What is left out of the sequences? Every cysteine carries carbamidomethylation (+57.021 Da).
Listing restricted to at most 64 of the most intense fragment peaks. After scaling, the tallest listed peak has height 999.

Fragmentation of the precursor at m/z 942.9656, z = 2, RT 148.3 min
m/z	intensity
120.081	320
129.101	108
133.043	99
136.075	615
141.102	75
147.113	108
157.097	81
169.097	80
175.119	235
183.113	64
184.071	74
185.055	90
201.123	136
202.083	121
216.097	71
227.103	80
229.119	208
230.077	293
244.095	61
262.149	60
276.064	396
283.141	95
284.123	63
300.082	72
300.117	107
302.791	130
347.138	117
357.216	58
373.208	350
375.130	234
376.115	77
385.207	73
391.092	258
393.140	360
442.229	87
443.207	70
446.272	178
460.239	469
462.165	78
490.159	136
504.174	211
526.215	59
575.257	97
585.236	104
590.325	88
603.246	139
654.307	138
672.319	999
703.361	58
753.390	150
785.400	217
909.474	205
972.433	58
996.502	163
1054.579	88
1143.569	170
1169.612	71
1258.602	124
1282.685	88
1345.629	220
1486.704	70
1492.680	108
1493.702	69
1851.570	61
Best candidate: LDCDVLDLGVIPDSPEK
Confidence in the match: 99%
Intensity explained: 43%
Protein match: Molybdopterin molybdenumtransferase (moeA, B4ESX7)
Species: Proteus mirabilis
Observed mass: 1883.917 Da
Stretches of unproven order: L1-D2, C3-D4, L8-V10, P12-D13, P15-E16
Annotated peaks:
129.101	y1-H2O
133.043	immonium C(cam)
147.113	y1
201.123	a2
229.119	b2
300.117	internal-PDS
373.208	y3
385.207	internal-DLGV
391.092	internal-DCD
442.229	y4-H2O
443.207	y4-NH3
460.239	y4
490.159	internal-DCDV
504.174	b4
526.215	internal-PDSPE
585.236	b5-H2O
603.246	b5
654.307	y6-H2O
672.319	y6
785.400	y7
1054.579	y10
1169.612	y11
1282.685	y12

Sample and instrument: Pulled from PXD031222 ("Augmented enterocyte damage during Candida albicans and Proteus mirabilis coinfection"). Species in the dataset: Candida albicans and Proteus mirabilis HI4320. Sample details: strain: HI4320; medium: KBM cell culture medium; treatment: none (unconditioned medium); time: 5 h. Peptides were produced with trypsin as the protease. The mass spectrometer was Q Exactive HF.